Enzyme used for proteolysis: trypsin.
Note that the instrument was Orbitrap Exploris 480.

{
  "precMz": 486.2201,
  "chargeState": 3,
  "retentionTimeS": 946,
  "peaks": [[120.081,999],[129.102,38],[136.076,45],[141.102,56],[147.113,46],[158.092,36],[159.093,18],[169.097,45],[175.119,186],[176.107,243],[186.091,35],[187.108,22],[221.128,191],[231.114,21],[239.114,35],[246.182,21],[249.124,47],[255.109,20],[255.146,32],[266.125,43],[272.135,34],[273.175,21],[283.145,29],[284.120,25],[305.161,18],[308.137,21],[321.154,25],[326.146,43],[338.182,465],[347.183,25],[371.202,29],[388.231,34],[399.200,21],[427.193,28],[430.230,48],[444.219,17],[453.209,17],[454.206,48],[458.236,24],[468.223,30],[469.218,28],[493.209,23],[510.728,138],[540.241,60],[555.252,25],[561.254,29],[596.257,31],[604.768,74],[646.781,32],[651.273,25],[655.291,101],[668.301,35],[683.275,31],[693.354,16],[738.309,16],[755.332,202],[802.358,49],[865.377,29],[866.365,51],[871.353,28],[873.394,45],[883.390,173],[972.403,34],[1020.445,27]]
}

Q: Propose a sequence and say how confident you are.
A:
1) FTSTHQSQSDYR, confident

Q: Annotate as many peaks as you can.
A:
y1: 175.119
y2: 338.182
y3: 453.209
y4: 540.241
y5: 668.301
y6: 755.332
y7: 883.390
y8: 1020.445
y8²⁺: 510.728
y9²⁺: 561.254
y10²⁺: 604.768
y11²⁺: 655.291
b2: 249.124
y1-NH3: 158.092
y2-NH3: 321.154
y5-NH3: 651.273
y6-NH3: 738.309
y7-H2O: 865.377
y7-NH3: 866.365
y10-NH3²⁺: 596.257
y11-NH3²⁺: 646.781
b2-H2O: 231.114
a2: 221.128
int(TH): 239.114
int(HQ): 266.125
int(STH-H2O): 308.137
int(STH): 326.146
int(TSTH): 427.193
int(STHQ): 454.206
immonium F: 120.081
immonium Y: 136.076